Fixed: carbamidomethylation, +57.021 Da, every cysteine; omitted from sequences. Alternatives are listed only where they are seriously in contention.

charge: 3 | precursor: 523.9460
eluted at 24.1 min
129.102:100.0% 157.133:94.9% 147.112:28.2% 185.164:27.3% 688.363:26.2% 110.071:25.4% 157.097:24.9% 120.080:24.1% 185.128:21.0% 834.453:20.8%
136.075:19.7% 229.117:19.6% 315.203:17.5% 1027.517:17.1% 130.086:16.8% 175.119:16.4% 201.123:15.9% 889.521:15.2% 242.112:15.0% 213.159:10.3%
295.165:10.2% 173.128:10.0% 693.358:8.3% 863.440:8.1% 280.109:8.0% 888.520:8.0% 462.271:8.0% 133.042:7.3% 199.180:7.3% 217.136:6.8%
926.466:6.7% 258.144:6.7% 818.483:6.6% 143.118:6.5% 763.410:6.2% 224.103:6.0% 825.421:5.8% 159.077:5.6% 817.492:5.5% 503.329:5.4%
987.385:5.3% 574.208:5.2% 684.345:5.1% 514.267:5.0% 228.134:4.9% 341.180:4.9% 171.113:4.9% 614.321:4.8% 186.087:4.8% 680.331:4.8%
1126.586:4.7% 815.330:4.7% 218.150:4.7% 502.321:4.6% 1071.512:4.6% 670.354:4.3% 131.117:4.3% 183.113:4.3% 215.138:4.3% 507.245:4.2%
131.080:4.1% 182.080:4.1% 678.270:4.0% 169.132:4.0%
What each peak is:
y1 +K: 147.112
y2 +A: 218.150
y3 +P: 315.203
y4 +F: 462.271
y6 +PE: 688.363
y7 +H: 825.421
y8 +T: 926.466
y9 +T: 1027.517
y9++: 514.267
y10 +V: 1126.586
y11++ +T: 614.321
y13++ +GT: 693.358
b2 +AI: 185.128
y1-H2O: 129.102
y1-NH3: 130.086
y2-NH3: 201.123
y6-H2O: 670.354
y13-H2O++: 684.345
a2: 157.133
int(GT-CO): 131.080
int(IG-CO): 143.118
int(GT): 159.077
int(IG): 171.113
immonium H: 110.071
immonium F: 120.080
Sequence: AIGTTVTTHPEFPAK
ID confidence: 99%
Lower-ranked matches: none
Chemical formula: C71H112N18O22
Error: -2.3 ppm
Share of listed intensity explained: 57%
Cleavages seen: 11 of 14
Observed mass: 1568.816 Da
Peptide ends: one end was not made by the enzyme

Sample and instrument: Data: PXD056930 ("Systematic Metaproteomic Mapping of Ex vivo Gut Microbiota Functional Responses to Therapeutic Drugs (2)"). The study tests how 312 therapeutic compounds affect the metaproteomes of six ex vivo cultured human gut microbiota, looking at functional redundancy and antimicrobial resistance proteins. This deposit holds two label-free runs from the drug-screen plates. Sample details: organism: human gut metagenome; material: feces (ex vivo cultured gut microbiota). Proteins were cut into peptides with trypsin. The instrument was Orbitrap Exploris 480, and the fragmentation method was HCD.